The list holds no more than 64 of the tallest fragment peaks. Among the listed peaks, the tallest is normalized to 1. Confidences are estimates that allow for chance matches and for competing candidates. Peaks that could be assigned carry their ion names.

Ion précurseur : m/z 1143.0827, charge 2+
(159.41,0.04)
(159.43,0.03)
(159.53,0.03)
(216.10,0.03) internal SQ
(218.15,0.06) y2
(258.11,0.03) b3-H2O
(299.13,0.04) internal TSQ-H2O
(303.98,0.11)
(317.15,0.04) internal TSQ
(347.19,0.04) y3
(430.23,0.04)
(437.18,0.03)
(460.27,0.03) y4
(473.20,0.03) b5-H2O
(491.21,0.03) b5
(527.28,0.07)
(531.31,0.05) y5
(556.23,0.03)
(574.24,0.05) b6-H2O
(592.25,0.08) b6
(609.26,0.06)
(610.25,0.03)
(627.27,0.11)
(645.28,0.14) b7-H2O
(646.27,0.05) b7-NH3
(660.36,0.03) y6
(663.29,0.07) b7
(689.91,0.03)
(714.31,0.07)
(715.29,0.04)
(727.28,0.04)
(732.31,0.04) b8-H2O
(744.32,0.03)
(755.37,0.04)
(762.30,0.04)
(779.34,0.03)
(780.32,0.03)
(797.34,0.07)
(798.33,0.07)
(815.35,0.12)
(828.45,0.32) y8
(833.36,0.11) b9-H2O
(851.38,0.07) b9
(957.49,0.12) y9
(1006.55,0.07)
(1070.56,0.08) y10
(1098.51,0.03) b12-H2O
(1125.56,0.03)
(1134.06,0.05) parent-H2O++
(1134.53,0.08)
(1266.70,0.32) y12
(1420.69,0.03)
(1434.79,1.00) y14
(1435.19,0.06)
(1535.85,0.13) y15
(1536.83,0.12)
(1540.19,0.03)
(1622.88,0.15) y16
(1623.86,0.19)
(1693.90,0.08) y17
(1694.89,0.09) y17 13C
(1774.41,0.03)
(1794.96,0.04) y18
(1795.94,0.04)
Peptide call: SSTSQTASTPAPVIEPAEAIEAK (0.99)
Calculated mass: 2284.1434 Da
Explained intensity: 65%
Bonds covered: 14 of 22
Protein match: Nucleoprotein TPR (TPR, A0AAA9T4R9)
Protein positions: 721-743
Species: Bos taurus

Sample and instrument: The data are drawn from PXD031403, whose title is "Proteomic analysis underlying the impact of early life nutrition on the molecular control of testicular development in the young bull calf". This one is from Bos taurus. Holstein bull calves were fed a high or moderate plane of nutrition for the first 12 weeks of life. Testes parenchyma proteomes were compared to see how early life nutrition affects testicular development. Digestion was done with trypsin. Instrument: Q Exactive, HCD.